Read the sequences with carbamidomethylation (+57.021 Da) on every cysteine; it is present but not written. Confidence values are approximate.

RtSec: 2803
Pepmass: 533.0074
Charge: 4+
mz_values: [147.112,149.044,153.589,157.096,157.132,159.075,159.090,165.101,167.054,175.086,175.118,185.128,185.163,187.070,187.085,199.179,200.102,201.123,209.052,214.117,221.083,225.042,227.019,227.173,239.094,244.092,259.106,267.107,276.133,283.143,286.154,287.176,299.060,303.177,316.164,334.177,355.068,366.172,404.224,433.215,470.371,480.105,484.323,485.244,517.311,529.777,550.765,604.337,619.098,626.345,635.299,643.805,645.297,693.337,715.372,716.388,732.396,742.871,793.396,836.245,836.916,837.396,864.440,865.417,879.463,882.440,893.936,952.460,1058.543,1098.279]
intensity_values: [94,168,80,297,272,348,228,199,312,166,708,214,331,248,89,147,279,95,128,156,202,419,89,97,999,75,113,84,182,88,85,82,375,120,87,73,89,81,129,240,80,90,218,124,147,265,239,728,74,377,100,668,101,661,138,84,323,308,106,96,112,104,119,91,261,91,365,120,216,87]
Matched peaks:
y1 175.118
y4^2 287.176
y8^2 485.244
y9^2 550.765
y10^2 643.805
y11^2 693.337
y12^2 742.871
y13^2 793.396
y14^2 836.916
y15^2 865.417
y16^2 893.936
b2 157.096
b3 214.117
y7-H2O 864.440
y7-NH3^2 433.215
y8-NH3 952.460
internal GEG 244.092
imm W 159.090
Proposed peptide: GVGEGGSTVVWMSHGDRIER
Probability: 99%
Chemical formula: C89H141N29O30S
Calculated mass: 2128.0120 Da
Matched intensity: 32%
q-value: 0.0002
From protein: GMP synthase [glutamine-hydrolyzing] (guaA, A0A0K2GB03)
Taxon: Nitrospira moscoviensis
Observed mass: 2128.000 Da
Residues whose order the peaks leave open: G1-V2, S13-D16, R17-E19
Another precursor seems to contribute: LAFQSLTQR (2+, m/z 532.30): b2 185.128, y2 303.177, y3 404.224, y5 604.337, y6 732.396, y7 879.463

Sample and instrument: Sample origin: Nitrospira moscoviensis. Sample details: run type: fraction series; strain: M-1; genome: NZ_CP011801.1; material: cells; medium: NOB mineral salts medium with nitrite; setting: membrane bioreactor, steady state; extract: soluble protein fraction, high pH reversed-phase fractionated; fraction: high pH fraction 5. The proteins underwent trypsin digestion. Data were collected on Q Exactive.